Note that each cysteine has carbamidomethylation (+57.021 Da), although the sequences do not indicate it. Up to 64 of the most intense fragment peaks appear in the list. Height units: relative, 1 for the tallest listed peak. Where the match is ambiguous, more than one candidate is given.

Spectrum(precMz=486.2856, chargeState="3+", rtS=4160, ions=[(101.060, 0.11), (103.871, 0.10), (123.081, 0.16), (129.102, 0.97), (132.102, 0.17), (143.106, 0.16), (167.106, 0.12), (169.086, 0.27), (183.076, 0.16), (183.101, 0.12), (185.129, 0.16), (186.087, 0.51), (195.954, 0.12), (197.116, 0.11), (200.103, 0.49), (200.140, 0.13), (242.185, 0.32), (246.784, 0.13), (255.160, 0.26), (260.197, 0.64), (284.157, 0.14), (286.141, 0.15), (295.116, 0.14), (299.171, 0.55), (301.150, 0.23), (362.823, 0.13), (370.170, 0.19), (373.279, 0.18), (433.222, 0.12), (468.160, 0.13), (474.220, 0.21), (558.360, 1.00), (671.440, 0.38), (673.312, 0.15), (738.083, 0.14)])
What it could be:
1. AQTSLGDLLANLKL (confident)
PTMs: none; Explained intensity: 51%; Bonds covered: 8 of 13; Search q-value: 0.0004; From protein: S1 RNA binding domain protein (ANACAC_00921, B0MBX8); Taxon: Anaerostipes caccae; Measured neutral mass: 1455.835 Da; Residues whose order the peaks leave open: A1-Q2, S4-D7, A10-N11
Identified fragments:
y1	132.102
b2-NH3	183.076
b2	200.103
y2-H2O	242.185
y2	260.197
internal LGD	286.141
internal LAN	299.171
b3	301.150
b4-H2O	370.170
y3	373.279
y5	558.360
y6	671.440
b7	673.312

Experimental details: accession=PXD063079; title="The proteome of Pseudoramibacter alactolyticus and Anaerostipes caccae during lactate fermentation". Species in the dataset: Anaerostipes caccae and Pseudoramibacter alactolyticus. Mid-exponential cell pellets lysed by bead beating in deoxycholate/B-PER, TCA precipitation, reduction/alkylation, trypsin digestion, C18 tip cleanup; label-free nanoLC-MS/MS on Q Exactive, C18, positive mode, Top10 DDA. Sample details: material: cells; time: mid-exponential phase. Peptides were generated by digestion with trypsin. Measured on Q Exactive (HCD).